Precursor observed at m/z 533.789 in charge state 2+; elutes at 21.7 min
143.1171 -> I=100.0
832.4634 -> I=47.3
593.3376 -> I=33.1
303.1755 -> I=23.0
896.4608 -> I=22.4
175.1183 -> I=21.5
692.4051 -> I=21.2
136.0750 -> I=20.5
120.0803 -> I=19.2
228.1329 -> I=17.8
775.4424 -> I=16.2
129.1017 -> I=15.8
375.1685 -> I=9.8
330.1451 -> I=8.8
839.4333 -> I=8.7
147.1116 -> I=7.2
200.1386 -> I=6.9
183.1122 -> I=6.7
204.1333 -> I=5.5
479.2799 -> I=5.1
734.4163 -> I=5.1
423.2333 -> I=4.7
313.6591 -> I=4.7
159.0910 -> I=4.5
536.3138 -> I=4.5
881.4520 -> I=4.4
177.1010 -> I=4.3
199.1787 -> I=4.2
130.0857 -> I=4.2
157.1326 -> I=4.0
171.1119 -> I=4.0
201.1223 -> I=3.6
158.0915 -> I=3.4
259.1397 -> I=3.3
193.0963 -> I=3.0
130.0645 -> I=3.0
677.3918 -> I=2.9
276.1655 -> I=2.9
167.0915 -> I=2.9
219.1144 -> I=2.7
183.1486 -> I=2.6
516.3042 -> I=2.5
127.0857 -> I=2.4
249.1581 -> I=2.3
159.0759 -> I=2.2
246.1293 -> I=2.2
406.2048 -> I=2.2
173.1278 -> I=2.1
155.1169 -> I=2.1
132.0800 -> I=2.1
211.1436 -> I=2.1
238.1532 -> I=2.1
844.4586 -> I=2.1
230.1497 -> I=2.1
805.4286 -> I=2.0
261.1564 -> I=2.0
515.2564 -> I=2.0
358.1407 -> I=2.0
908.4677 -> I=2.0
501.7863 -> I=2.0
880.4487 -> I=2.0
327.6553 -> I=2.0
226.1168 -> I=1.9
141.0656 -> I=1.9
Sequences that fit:
1. [+57.0215]-IGM[+15.9949]VGLFTR [0.85]
PTMs: carbamidomethylation on the N-terminus and oxidation on M3
Backbone bonds with an ion: 8 of 8
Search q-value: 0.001
From protein: Mitochondrial phosphate carrier protein 3, mitochondrial (MPT3, Q9FMU6)
Species: Arabidopsis thaliana
Marked peaks: a1 (143.1171), y8-CH4SO (832.4634), y5 (593.3376), y8 (896.4608), y1 (175.1183), y6 (692.4051), immonium F (120.0803), b2 (228.1329), y7-CH4SO (775.4424), b3 (375.1685), y7 (839.4333), a2 (200.1386), y3 (423.2333), y4 (536.3138), b1 (171.1119), y1-NH3 (158.0915), y2-NH3 (259.1397), y2 (276.1655), y3-NH3 (406.2048), internal LF (261.1564), p-CH4SO 2+ (501.7863)

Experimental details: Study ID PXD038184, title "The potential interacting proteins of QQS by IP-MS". Species of origin: Arabidopsis thaliana. The study looks for proteins that interact with QQS during Arabidopsis pollen development. Anther proteins from wild type and from plants overexpressing tagged QQS (35S:QQS-Flag or 35S:QQS-GFP) at flower stages 12-15 were immunoprecipitated with anti-Flag or GFP-Trap beads and analysed by mass spectrometry. Recorded for this sample: material: anthers; time: flower stage 12-15; extract: immunoprecipitate. The sample was digested using trypsin. Instrument = LTQ; fragmentation = HCD.